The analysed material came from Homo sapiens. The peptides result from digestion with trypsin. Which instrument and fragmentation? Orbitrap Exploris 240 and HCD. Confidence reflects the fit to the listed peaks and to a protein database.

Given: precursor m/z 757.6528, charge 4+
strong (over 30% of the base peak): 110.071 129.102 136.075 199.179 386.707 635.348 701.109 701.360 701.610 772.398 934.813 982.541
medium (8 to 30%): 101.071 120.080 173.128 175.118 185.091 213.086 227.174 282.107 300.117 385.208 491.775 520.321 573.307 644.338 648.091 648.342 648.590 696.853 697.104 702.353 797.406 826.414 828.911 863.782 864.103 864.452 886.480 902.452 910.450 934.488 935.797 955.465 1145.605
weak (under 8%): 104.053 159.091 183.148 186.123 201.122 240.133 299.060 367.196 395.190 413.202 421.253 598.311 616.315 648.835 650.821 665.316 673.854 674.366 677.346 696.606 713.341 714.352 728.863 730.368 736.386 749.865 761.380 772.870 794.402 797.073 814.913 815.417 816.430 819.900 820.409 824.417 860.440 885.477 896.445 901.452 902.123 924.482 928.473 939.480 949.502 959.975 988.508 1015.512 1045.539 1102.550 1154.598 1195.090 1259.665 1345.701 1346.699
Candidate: LIPDSIGKDIEKAC(pam)QSIYPLHDVFVR 70%
Precursor neutral mass: 3026.582 Da
Explained peaks: y1+ = 175.12 | y3+ = 421.25 | y4+ = 520.32 | y5+ = 635.35 | y6+ = 772.40 | y6++ = 386.71 | y7+ = 885.48 | y8+ = 982.54 | y8++ = 491.78 | y9+ = 1145.61 | y9++ = 573.31 | y11+ = 1345.70 | y13++ = 824.42 | y15+++ = 616.32 | y16++ = 988.51 | y18++ = 1102.55 | y20+++ = 797.07 | y22+++ = 863.78 | y23+++ = 902.12 | y24+++ = 934.49 | y24++++ = 701.11 | b2+ = 227.17 | y13-H2O++ = 815.42 | a2+ = 199.18 | internal SI-CO = 173.13 | internal PD-CO = 185.09 | internal GK = 186.12 | internal SI = 201.12 | internal PD = 213.09 | internal PDS-H2O = 282.11 | internal PDS = 300.12 | internal IPDS = 413.20 | Q immonium = 101.07 | H immonium = 110.07 | F immonium = 120.08 | Y immonium = 136.08 | y24++++ M+1 = 701.36 | y24++++ M+2 = 701.61 | y20+++ M+1 = 797.41 | y7+ M+1 = 886.48 | y23+++ M+1 = 902.45 | y11+ M+1 = 1346.70